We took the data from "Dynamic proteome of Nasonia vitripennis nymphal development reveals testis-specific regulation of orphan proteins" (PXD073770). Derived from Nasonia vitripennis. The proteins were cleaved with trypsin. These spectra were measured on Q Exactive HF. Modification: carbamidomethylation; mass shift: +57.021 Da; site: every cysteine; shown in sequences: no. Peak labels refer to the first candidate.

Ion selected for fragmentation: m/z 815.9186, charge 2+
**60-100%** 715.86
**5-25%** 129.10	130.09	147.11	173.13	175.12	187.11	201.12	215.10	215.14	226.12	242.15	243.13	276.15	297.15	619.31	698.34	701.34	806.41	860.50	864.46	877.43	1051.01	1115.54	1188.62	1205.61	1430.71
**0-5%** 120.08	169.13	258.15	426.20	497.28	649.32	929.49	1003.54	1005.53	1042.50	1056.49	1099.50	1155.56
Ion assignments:
  147.11 y1 +K
  276.15 y2 +E
  649.32 y5 +EML
  877.43 y7 +LD
  1005.53 y8 +K
  1205.61 y10 +AE
  1430.71 y12 +PQ
  715.86 y12^2
  201.12 b2 +TV
  129.10 y1-18
  130.09 y1-17
  258.15 y2-18
  173.13 a2
  215.14 internal-LE-28
  226.12 internal-PQ
  243.13 internal-LE
  297.15 internal-PQA
  426.20 internal-PQAE
Top candidate: TVPQAEKLDEMLEK (confidence 99%)
Modifications: none
Matched intensity: 62%
From protein: Adenylate kinase (100123971, A0A7M7GCY1)
Position in protein: 108-121
Precursor neutral mass: 1629.823 Da
Residues whose order the peaks leave open: T1-V2, P3-Q4, A5-E6, L8-D9, E10-L12